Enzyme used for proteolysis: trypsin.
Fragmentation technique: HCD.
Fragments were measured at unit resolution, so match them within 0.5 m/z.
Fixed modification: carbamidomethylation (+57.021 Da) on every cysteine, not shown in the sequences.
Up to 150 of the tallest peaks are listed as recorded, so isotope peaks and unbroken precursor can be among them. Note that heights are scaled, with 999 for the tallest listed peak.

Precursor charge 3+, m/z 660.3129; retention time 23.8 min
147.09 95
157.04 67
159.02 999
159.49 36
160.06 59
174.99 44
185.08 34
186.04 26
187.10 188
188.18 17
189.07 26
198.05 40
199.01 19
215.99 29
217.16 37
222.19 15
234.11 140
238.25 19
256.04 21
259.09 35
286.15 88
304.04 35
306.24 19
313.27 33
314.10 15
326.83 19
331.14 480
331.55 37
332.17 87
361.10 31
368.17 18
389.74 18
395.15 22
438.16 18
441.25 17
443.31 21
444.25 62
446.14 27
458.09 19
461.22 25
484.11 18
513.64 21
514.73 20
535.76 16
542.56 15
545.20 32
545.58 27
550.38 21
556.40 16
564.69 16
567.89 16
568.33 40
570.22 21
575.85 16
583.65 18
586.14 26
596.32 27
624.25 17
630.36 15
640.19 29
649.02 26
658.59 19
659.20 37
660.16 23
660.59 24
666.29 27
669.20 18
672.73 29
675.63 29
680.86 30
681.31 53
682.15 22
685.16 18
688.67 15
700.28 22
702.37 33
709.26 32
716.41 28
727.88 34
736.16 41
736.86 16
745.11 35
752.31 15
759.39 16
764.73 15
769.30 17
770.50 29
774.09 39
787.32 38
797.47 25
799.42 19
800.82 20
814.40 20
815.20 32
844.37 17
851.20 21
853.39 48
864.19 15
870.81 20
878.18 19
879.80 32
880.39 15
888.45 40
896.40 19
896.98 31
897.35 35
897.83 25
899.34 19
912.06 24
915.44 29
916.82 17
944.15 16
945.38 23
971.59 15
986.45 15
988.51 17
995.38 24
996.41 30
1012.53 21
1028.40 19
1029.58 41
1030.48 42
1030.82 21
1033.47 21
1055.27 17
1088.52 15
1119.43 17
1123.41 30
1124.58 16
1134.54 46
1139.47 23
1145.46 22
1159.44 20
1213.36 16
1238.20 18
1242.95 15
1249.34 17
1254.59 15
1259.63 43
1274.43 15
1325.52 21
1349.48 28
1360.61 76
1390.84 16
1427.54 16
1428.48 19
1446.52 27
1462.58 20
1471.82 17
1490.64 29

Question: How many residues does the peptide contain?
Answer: It has 18 residues.

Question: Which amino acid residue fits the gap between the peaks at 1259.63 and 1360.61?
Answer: The residue matching the gap of 100.98 is threonine (T), residue mass 101.05.

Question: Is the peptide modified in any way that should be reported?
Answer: None.

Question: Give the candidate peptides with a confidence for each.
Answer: SVSSEETDDNKQNTLPSK [high]

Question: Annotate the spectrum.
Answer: y(1) (147.09); a(2) (159.02); b(2) (187.10); y(2) (234.11); y(3) (331.14); b(4) (361.10); y(4) (444.25); y(12)²⁺ (680.86); y(7) (787.32); y(15)²⁺ (853.39); y(16)²⁺ (896.98); y(8) (915.44); y(9) (1029.58); y(11) (1259.63); y(12) (1360.61)

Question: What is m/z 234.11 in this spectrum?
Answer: m/z 234.11 is identified as y(2), representing the last 2 residues (SK), charge 1+.

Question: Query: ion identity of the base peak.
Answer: The peak at m/z 159.02 is the ion a(2), which here means the first 2 residues (SV), charge 1+, minus CO.

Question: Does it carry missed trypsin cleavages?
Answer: Yes: after K11 (1 in all).

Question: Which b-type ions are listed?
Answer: b2 and b4.